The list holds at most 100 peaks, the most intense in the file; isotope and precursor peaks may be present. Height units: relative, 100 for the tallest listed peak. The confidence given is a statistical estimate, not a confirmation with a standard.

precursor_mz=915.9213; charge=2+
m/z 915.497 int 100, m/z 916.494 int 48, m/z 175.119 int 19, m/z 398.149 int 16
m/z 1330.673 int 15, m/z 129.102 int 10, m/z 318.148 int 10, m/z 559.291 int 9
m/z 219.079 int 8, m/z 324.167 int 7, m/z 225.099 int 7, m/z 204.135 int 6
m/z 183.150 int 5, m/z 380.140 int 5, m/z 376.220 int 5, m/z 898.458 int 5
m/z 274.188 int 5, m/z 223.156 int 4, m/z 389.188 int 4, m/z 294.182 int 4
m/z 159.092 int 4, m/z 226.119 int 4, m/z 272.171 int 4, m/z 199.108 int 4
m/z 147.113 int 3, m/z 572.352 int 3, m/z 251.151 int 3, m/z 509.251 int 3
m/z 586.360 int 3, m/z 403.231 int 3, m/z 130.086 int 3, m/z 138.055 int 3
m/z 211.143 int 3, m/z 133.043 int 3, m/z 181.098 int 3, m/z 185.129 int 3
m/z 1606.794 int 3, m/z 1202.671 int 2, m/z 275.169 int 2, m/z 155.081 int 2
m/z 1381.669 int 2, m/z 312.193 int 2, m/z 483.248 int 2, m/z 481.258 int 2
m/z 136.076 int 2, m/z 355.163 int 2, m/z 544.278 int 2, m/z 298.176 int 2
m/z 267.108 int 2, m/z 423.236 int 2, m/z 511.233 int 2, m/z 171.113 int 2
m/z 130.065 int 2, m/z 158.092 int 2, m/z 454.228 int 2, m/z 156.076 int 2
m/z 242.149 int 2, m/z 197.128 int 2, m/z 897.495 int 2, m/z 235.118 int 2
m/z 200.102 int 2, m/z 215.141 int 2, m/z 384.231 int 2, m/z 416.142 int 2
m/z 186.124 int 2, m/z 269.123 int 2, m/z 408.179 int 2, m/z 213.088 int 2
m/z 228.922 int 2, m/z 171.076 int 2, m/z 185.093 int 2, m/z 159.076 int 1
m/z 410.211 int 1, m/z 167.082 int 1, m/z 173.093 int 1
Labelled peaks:
398.149: b3
129.102: y1-H2O
204.135: y2
380.140: b3-H2O
376.220: y4
159.092: imm W
147.113: y1
586.360: y6
130.086: y1-NH3
133.043: imm C(cam)
275.169: y3
511.233: b4
186.124: y2-H2O
Match: MEHLWDWSC[Carbamidomethyl]PLTAGK
ID confidence: secure
Monoisotopic mass: 1829.8229 Da
Mass error: +2.8 ppm
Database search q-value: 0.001
Protein: Dynein axonemal intermediate chain 4 (BOP5, Q5XPS1)
Location: 604-618
Precursor neutral mass: 1829.828 Da
Probably mixed in: AM[Oxidation]VAIPTFTPIDGAAGGAR, charge 2, m/z 916.47; its peaks: y1 175.119, b2 219.079, b3 318.148, b4 389.188, y7 559.291, b13 1330.673

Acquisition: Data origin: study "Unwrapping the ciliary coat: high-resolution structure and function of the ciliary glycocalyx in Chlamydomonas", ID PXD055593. The specimen is from Chlamydomonas reinhardtii. Experimental condition: strain: M32; genotype: wild type; material: isolated cilia. The proteins were cleaved with trypsin. The fragmentation method was HCD, and the measurements were made on Q Exactive HF.